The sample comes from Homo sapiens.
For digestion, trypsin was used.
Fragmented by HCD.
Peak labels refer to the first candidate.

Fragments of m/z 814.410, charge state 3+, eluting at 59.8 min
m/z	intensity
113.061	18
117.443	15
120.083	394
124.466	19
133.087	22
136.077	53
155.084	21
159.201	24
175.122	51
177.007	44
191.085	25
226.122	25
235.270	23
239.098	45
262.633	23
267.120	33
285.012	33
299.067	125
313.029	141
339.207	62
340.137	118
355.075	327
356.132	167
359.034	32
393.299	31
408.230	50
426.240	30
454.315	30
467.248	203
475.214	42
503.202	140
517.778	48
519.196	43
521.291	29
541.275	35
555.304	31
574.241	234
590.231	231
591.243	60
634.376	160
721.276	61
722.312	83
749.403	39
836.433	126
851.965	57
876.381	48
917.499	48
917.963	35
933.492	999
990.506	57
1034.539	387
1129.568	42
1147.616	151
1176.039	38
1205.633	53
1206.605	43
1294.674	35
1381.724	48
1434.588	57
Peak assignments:
175.122  y1 +R
521.291  y4 +QAF
634.376  y5 +L
749.403  y6 +D
836.433  y7 +S
933.492  y8 +P
467.248  y8++
1034.539  y9 +T
517.778  y9++
1147.616  y10 +L
1294.674  y11 +F
1381.724  y12 +S
226.122  b2 +QP
722.312  b6
876.381  b8 +PG
851.965  y16-NH3++
340.137  b3-NH3
503.202  b4-NH3
574.241  b5-NH3
155.084  internal PG
339.207  internal PGLA
426.240  internal PGLAS
120.083  imm. F
136.077  imm. Y
Leading candidate: QPMYAMPGLASFLTPSDLQAFR
Confidence: 99%
Close rivals: none
Formula: C111H169N27O31S2
Calculated mass: 2440.1919 Da
Protein: TOX high mobility group box family member 2 (TOX2, Q96NM4)
Taxon: Homo sapiens
Precursor neutral mass: 2440.208 Da
Order taken from the database: Q1-P2, M3-M6, P7-G8, L9-A10, Q19-F21